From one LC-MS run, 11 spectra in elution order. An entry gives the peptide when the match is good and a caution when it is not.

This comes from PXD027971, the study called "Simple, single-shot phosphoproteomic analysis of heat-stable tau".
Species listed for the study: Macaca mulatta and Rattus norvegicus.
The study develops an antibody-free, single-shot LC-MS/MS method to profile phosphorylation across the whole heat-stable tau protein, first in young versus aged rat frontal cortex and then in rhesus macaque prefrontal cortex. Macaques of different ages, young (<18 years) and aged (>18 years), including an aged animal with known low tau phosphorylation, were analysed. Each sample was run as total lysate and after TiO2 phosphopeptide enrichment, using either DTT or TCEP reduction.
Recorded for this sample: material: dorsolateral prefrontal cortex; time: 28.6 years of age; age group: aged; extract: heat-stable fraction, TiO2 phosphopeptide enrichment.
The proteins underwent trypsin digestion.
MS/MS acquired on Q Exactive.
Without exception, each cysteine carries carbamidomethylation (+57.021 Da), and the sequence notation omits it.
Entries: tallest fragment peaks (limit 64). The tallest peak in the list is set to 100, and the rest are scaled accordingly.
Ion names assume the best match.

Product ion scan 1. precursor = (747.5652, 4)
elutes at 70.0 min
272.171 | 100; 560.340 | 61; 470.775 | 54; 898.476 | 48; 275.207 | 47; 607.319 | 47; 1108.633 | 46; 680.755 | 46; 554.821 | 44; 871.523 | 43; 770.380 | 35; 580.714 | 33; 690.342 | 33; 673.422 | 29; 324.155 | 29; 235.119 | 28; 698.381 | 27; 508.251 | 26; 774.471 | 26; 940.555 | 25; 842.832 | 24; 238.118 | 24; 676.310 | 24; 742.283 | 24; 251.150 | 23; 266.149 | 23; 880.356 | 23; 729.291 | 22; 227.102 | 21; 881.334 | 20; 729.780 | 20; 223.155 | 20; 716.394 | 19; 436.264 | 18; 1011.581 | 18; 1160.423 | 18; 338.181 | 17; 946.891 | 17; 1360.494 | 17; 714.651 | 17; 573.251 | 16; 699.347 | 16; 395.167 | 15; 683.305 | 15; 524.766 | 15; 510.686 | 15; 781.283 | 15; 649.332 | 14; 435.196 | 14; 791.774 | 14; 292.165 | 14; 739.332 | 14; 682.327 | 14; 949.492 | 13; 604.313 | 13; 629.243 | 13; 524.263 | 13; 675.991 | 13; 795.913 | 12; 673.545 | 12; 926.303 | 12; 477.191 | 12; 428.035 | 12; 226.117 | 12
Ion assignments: 275.207 [y2], 560.340 [y5], 673.422 [y6], 774.471 [y7], 871.523 [y8], 436.264 [y8 2+], 435.196 [b4], 881.334 [b8], 940.555 [y9-H3PO4], 470.775 [y9-H3PO4 2+], 1011.581 [y10-H3PO4], 1108.633 [y11-H3PO4], 554.821 [y11-H3PO4 2+], 716.394 [y14-H3PO4 2+], 1360.494 [b13-H3PO4], 680.755 [b13-H3PO4 2+], 324.155 [internal PPE]
Suggested sequence: AEPHSEDDSHDAS(ph)PPEPAS(ph)PTIGLDKK (likely); else AEPHSEDDS(ph)HDASPPEPAS(ph)PTIGLDKK (unlikely)

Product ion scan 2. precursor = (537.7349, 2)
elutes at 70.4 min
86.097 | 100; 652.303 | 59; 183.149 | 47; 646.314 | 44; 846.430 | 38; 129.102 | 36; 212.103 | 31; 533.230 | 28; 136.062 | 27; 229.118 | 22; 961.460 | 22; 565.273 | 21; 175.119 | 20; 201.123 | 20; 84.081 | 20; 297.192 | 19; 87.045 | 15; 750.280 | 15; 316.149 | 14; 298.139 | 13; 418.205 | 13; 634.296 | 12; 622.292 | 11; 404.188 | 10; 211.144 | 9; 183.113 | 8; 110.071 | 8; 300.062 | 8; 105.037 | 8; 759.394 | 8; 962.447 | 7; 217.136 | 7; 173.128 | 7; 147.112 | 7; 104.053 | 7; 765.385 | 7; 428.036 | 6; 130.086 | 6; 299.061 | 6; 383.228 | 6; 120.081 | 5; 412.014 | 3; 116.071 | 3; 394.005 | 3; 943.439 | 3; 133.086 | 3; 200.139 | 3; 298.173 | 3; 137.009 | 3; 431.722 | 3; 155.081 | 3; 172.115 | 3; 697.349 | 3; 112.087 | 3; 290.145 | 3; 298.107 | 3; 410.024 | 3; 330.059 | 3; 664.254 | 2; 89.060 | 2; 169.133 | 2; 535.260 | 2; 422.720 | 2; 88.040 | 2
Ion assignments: 175.119 [y1], 750.280 [y6], 212.103 [b3], 418.205 [y4-H3PO4], 565.273 [y5-H3PO4], 652.303 [y6-H3PO4], 765.385 [y7-H3PO4], 431.722 [y8-H3PO4 2+], 86.097 [immonium L/I], 112.087 [immonium R-NH3], 120.081 [immonium F]
Suggested sequence: GGPISFS(ph)SSR (possible); else GGPISFSS(ph)SR (unlikely); else GGPISFSSS(ph)R (unlikely)
Probable co-eluting peptide: IDSLLENDR, 2+, precursor 537.77. Ions: 229.118 [b2], 290.145 [y2], 316.149 [b3], 404.188 [y3], 533.230 [y4], 646.314 [y5], 759.394 [y6], 846.430 [y7], 961.460 [y8]

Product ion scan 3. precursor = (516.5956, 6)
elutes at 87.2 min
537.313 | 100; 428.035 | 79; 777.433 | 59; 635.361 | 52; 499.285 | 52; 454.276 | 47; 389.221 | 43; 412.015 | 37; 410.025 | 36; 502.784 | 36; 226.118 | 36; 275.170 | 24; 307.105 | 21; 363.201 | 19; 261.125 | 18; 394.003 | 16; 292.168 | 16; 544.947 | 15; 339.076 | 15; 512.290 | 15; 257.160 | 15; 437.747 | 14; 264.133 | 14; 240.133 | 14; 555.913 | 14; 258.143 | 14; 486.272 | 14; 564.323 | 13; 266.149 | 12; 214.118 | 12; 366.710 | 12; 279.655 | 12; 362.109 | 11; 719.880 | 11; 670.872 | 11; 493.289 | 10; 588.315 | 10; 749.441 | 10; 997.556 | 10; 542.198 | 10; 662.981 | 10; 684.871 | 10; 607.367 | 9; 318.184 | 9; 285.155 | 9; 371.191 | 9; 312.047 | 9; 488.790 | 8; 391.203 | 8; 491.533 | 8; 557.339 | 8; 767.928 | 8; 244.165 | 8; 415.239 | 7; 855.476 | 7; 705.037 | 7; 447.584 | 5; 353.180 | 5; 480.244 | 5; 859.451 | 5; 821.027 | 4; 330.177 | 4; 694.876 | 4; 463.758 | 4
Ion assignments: 557.339 [y5], 454.276 [y8 2+], 391.203 [y10 3+], 214.118 [b3], 285.155 [b4], 512.290 [b6], 777.433 [b9], 389.221 [b9 2+], 437.747 [b10 2+], 486.272 [b11 2+], 488.790 [y9-H3PO4 2+], 537.313 [y10-H3PO4 2+], 257.160 [a4], 749.441 [a9], 266.149 [internal PPA], 362.109 [internal PPS(ph)], 363.201 [internal PPAP], 588.315 [internal PPPAPQ]
Suggested sequence: AAAAARPPAPPPAPQPPS(ph)PTPS(ph)PPRPTLAR (likely); else AAAAARPPAPPPAPQPPSPT(ph)PS(ph)PPRPTLAR (unlikely)

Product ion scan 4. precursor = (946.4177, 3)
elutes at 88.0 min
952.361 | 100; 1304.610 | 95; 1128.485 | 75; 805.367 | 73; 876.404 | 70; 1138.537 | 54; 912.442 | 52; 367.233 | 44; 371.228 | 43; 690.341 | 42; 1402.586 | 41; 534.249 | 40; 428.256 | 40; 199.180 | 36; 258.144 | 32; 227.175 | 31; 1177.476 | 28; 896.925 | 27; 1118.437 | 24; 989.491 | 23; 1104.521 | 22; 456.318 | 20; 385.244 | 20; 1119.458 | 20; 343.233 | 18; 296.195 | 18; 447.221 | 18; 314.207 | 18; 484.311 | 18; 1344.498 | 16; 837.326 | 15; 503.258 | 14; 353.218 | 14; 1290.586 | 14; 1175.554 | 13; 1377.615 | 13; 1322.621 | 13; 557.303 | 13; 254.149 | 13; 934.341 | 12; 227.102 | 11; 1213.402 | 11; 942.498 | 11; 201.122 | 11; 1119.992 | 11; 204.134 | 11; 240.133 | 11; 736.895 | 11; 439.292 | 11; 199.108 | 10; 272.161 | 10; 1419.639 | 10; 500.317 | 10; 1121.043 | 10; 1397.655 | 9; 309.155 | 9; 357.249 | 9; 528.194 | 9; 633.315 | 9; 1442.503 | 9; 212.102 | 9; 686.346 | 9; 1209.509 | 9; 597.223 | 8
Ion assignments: 428.256 [y4], 557.303 [y5], 686.346 [y6], 912.442 [y8], 1138.537 [y10], 1402.586 [y12], 1177.476 [y21 2+], 227.175 [b2], 314.207 [b3], 385.244 [b4], 484.311 [b5], 1304.610 [y12-H3PO4], 1419.639 [y13-H3PO4], 1128.485 [y21-H3PO4 2+], 296.195 [b3-H2O], 367.233 [b4-H2O], 199.180 [a2], 357.249 [a4], 456.318 [a5], 240.133 [internal SAV-H2O], 254.149 [internal PGV], 258.144 [internal SAV], 272.161 [internal LSA], 371.228 [internal LSAV], 528.194 [internal PEEGD]
Suggested sequence: LLSAVPEEGDATHDPS(ph)PEPEEEPGVR (probable)

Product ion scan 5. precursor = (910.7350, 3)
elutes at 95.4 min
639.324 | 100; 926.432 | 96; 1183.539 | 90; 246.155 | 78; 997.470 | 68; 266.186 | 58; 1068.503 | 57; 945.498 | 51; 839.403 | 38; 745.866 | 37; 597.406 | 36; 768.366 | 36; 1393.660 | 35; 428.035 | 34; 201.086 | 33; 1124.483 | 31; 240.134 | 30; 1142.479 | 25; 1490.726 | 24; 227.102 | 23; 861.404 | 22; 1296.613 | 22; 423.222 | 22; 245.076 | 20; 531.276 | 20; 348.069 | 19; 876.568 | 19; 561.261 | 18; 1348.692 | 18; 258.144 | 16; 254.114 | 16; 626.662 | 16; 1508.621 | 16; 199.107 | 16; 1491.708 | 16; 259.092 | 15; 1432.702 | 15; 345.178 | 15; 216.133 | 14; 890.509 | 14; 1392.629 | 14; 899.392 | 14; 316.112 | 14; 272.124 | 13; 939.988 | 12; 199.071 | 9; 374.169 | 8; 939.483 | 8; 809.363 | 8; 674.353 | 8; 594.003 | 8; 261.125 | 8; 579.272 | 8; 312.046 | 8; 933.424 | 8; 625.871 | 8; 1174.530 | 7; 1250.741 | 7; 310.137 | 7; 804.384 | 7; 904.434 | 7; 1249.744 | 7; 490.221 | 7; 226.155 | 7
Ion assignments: 639.324 [y5], 768.366 [y6], 839.403 [y7], 926.432 [y8], 997.470 [y9], 1068.503 [y10], 1183.539 [y11], 1296.613 [y12], 1393.660 [y13], 1490.726 [y14], 745.866 [y14 2+], 258.144 [b2], 899.392 [b8], 240.134 [b2-H2O], 1142.479 [b11-H3PO4], 199.107 [internal EP-CO], 201.086 [internal AE], 227.102 [internal EP], 261.125 [internal PY], 423.222 [internal PPID]
Suggested sequence: EKTAACHTSSS(ph)PPIDAASAEPYGFR (possible); else EKTAACHTS(ph)SSPPIDAASAEPYGFR (unlikely); else EKT(ph)AACHTSSSPPIDAASAEPYGFR (unlikely); else EKTAACHTSS(ph)SPPIDAASAEPYGFR (unlikely)

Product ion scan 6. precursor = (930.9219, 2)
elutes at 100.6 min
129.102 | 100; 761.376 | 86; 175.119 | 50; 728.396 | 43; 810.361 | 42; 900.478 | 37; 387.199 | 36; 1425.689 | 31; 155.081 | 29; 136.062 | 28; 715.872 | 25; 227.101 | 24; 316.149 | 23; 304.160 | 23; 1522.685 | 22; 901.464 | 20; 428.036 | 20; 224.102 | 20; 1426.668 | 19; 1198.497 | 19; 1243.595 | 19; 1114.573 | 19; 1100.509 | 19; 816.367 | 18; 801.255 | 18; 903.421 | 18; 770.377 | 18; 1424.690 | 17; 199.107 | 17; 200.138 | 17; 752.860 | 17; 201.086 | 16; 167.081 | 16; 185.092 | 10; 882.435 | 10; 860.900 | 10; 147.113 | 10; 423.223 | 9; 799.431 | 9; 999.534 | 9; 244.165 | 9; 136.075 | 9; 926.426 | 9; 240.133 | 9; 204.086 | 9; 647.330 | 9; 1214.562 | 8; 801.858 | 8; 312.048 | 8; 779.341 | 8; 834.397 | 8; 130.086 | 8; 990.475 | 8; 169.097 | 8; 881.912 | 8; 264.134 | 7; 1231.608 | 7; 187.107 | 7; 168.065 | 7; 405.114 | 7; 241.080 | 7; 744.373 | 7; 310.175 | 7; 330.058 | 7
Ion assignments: 175.119 [y1], 387.199 [y3], 801.255 [y6], 1198.497 [y10], 1522.685 [y13], 810.361 [y14 2+], 155.081 [b2], 834.397 [b9], 816.367 [y7-H3PO4], 1100.509 [y10-H3PO4], 1214.562 [y11-H3PO4], 1424.690 [y13-H3PO4], 761.376 [y14-H3PO4 2+], 801.858 [y14-NH3 2+], 224.102 [b3-H2O]
Suggested sequence: GPSPPLNGNILSCS(ph)PDR (likely); else GPSPPLNGNILS(ph)CSPDR (unlikely)

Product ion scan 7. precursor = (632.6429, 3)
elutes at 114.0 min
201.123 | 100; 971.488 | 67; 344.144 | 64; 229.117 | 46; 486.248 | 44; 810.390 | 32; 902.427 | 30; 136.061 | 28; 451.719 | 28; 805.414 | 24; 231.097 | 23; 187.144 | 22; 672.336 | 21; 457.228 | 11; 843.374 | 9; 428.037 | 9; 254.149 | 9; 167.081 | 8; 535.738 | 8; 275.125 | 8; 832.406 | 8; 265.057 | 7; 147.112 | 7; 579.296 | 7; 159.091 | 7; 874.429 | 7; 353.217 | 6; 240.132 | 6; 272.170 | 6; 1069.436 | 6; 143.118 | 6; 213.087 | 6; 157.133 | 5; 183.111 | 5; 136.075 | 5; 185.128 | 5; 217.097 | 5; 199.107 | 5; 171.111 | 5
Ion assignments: 147.112 [y1], 805.414 [y8], 229.117 [b2], 344.144 [b3], 457.228 [b4], 874.429 [y9-H3PO4], 971.488 [y10-H3PO4], 486.248 [y10-H3PO4 2+], 579.296 [y12-H3PO4 2+], 201.123 [a2], 157.133 [internal LA-CO], 185.128 [internal LA], 265.057 [internal PS(ph)]
Suggested sequence: DLDLLASVPS(ph)PSSSGSRK (probable)

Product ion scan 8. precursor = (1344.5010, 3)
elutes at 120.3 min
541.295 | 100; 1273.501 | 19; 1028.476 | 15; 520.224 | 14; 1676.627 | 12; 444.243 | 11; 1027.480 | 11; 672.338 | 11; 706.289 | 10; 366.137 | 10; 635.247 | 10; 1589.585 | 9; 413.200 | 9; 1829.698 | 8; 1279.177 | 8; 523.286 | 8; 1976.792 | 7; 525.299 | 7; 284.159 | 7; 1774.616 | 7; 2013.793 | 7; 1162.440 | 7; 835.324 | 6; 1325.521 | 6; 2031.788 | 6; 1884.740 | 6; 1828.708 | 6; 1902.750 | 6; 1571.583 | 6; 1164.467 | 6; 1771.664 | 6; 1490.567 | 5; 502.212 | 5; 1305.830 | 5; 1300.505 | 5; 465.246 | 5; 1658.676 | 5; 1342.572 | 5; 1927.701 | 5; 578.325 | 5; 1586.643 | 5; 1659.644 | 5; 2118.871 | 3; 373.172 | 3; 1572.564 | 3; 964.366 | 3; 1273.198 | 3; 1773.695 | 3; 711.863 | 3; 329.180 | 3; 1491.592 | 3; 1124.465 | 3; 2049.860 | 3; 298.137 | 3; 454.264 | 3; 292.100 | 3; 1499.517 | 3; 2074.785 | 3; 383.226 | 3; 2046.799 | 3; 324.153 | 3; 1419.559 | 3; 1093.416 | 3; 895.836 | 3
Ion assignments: 520.224 [y4], 635.247 [y5], 706.289 [y6], 835.324 [y7], 964.366 [y8], 1093.416 [y9], 1774.616 [y15], 1902.750 [y16], 2031.788 [y17], 1572.564 [b14], 373.172 [y3-H2O], 502.212 [y4-H2O], 1162.440 [y10-H3PO4], 1419.559 [y12-H3PO4], 1499.517 [y12-H2O], 1490.567 [y13-H3PO4], 1676.627 [y15-H3PO4], 1164.467 [y20-NH3 2+], 298.137 [b3-H3PO4], 1589.585 [b15-H3PO4]
Suggested sequence: ES(ph)VASGDDRAEEDMDEAIEKGEAEQS(ph)EEEADEEDK (possible); else ESVAS(ph)GDDRAEEDMDEAIEKGEAEQS(ph)EEEADEEDK (possible)

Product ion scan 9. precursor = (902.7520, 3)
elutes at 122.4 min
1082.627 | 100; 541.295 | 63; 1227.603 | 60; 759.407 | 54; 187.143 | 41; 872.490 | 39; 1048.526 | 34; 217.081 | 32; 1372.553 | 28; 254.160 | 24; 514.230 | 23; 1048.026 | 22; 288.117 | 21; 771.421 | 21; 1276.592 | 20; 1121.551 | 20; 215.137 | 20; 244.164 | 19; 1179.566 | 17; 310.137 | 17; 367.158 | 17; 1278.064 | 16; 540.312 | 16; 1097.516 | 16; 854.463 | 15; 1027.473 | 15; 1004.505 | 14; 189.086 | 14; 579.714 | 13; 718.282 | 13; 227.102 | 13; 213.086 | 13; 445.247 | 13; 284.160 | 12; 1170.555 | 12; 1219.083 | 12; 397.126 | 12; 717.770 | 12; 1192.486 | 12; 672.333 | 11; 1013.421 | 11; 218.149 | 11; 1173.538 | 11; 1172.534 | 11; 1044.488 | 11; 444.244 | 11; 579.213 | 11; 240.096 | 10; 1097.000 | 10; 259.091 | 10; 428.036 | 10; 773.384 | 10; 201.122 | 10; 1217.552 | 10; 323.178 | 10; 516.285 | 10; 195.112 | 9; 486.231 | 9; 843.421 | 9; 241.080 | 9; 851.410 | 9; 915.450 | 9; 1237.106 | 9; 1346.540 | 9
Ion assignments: 445.247 [y5], 516.285 [y6], 759.407 [y9], 872.490 [y10], 1082.627 [y12], 1097.000 [y21 2+], 1170.555 [y22 2+], 1276.592 [y24 2+], 367.158 [b4], 514.230 [b5], 1346.540 [b12], 854.463 [y10-H2O], 672.333 [y14-NH3 2+], 1004.505 [y20-H3PO4 2+], 1044.488 [y20-H2O 2+], 1048.026 [y21-H3PO4 2+], 1121.551 [y22-H3PO4 2+], 1227.603 [y24-H3PO4 2+], 1217.552 [b25-H3PO4 2+], 486.231 [a5], 310.137 [internal PPD], 1048.526 [y21-H3PO4 2+ isotope]
Suggested sequence: GPPDFSSDEEREPT(ph)PILGSVAAAAGR (probable)

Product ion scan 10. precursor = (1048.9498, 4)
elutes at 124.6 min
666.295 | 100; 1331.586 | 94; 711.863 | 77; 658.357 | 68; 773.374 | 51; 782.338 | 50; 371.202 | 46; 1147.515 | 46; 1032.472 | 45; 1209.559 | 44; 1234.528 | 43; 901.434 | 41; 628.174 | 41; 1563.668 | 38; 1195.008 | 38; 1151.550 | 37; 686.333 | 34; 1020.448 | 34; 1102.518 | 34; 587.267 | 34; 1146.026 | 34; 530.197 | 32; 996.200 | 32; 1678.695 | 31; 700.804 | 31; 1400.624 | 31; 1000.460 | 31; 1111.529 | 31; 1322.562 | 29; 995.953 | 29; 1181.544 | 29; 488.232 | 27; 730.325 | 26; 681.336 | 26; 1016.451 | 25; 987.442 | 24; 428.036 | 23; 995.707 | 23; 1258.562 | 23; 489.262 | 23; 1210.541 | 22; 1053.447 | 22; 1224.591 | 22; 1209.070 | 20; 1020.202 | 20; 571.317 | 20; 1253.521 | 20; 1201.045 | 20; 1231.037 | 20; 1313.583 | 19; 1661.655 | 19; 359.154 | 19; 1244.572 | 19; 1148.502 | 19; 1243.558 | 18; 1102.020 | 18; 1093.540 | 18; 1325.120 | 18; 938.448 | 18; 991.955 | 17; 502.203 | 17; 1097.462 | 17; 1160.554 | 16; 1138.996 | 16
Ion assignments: 371.202 [y3], 571.317 [y5], 658.357 [y6], 773.374 [y7], 901.434 [y8], 1032.472 [y9], 1147.515 [y10], 1234.528 [y11], 1331.586 [y12], 666.295 [y12 2+], 1661.655 [y14], 995.953 [b19 2+], 730.325 [b21 3+], 1209.070 [b23 2+], 1313.583 [y12-H2O], 1400.624 [y13-H3PO4], 700.804 [y13-H3PO4 2+], 1563.668 [y14-H3PO4], 782.338 [y14-H3PO4 2+], 1678.695 [y15-H3PO4], 1253.521 [y23-H3PO4 2+], 628.174 [b5-NH3], 1322.562 [b13-NH3], 987.442 [b19-NH3 2+]
Suggested sequence: QS(ph)PDHPTVGAGVLHITENGPTEVDYS(ph)PSDMQDSSLSHK (probable)

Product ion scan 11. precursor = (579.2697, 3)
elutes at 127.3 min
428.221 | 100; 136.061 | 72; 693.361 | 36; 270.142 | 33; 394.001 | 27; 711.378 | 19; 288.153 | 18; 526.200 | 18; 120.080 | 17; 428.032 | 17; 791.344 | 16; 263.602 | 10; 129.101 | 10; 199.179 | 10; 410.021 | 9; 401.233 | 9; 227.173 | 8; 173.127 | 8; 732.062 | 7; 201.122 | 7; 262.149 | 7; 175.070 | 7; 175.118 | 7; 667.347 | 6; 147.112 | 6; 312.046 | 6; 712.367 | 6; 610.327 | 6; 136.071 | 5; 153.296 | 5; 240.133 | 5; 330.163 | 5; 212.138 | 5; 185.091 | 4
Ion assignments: 175.118 [y1], 262.149 [y2], 526.200 [y4], 263.602 [y4 2+], 175.070 [b2], 288.153 [b3], 401.233 [b4], 428.221 [y4-H3PO4], 270.142 [b3-H2O], 330.163 [internal LDT]
Suggested sequence: SSLLLDTVT(ph)SIPS(ph)SR (unlikely); else SSLLLDTVTS(ph)IPS(ph)SR (unlikely); else SSLLLDT(ph)VTSIPS(ph)SR (unlikely); else SSLLLDTVT(ph)SIPSS(ph)R (unlikely)